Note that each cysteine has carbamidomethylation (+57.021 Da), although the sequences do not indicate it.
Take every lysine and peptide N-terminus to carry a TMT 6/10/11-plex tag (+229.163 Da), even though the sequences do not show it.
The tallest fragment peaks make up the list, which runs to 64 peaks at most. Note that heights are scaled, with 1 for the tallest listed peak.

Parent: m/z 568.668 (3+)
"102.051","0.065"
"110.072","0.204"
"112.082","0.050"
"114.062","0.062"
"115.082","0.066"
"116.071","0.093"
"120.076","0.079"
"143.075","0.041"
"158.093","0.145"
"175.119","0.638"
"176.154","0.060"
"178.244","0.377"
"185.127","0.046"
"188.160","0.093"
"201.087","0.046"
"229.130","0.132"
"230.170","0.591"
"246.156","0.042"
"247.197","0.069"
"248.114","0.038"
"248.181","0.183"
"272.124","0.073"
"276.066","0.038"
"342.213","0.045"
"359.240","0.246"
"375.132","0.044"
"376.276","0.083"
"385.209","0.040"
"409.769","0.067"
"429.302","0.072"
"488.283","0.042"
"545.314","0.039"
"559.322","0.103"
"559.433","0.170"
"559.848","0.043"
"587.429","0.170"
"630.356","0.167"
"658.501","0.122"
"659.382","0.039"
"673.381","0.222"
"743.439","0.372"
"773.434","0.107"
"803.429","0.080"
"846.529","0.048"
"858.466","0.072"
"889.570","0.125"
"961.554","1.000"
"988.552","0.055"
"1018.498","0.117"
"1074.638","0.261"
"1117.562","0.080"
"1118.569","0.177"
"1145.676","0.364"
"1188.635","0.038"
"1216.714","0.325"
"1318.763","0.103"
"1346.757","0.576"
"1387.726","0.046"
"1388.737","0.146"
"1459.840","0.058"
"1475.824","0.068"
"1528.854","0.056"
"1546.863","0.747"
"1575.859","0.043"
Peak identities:
mz,ion
158.093,y1-NH3
175.119,y1
185.127,internal IA
201.087,internal AE
229.130,y2-NH3
230.170,tag ion
246.156,y2
272.124,internal AAE
276.066,internal CD
342.213,y3-NH3
359.240,y3
375.132,internal VCD
385.209,internal IAAE
488.283,y4
559.322,y5
559.433,a1
587.429,b1
630.356,y6
658.501,a2
673.381,b8^2+
743.439,y7
846.529,b3
858.466,y8
961.554,b4
1018.498,y9
1074.638,b5
1117.562,y10
1145.676,b6
1216.714,b7
ID: KVCDIAAELAR (99%)
Molecular formula: C68[13C]8H132N18[15N]2O21S; Monoisotopic mass: 1702.9806 Da; Explained intensity: 58%; Bond coverage: 10 of 10; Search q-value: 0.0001; Precursor neutral mass: 1702.982 Da; Order not shown by the fragments: none

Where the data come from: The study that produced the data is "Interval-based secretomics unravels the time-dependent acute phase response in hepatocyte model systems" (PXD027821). Taxonomy: Homo sapiens. The sample: material: secretome (cell culture supernatant). Proteins were cut into peptides with trypsin. Instrument: Q Exactive.